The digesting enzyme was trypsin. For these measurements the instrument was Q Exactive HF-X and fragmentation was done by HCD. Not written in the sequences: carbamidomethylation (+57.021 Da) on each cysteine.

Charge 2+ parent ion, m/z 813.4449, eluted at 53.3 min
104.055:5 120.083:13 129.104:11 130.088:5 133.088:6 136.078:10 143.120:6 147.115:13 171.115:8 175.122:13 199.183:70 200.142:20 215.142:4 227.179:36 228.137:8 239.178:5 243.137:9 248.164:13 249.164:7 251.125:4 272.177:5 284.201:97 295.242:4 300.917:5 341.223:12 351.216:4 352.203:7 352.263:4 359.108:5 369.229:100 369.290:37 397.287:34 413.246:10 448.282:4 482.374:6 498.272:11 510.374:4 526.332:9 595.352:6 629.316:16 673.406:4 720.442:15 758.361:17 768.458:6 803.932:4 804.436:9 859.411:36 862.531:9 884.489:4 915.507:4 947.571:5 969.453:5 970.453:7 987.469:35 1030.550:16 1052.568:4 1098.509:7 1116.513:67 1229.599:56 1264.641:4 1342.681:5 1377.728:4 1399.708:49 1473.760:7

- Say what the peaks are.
  175.122 y1, 272.177 y2, 369.229 y3, 498.272 y4, 629.316 y5, 758.361 y6, 859.411 y7, 987.469 y8, 1116.513 y9, 1229.599 y10, 1342.681 y11, 1399.708 y12, 227.179 b2, 284.201 b3, 397.287 b4, 510.374 b5, 351.216 y3-18, 352.203 y3-17, 969.453 y8-18, 1098.509 y9-18, 199.183 a2, 369.290 a4, 482.374 a5, 804.436 parent-18(2+), 143.120 IG-28 internal, 171.115 IG internal, 215.142 LE-28 internal, 243.137 LE internal, 413.246 GLLE internal, 104.055 imm. M

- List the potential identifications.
  IIGLLEQTEMEPPR [99%]

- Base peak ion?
  You are looking at y3 at m/z 369.229, which corresponds to the last 3 residues (PPR), charge 1+.

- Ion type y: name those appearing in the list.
  y1, y2, y3, y4, y5, y6, y7, y8, y9, y10, y11 and y12.

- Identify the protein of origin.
  Septum site-determining protein MinD (minD, A0A2R8A131, Carnobacterium divergens), residues 156 to 169.

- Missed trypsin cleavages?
  It has none.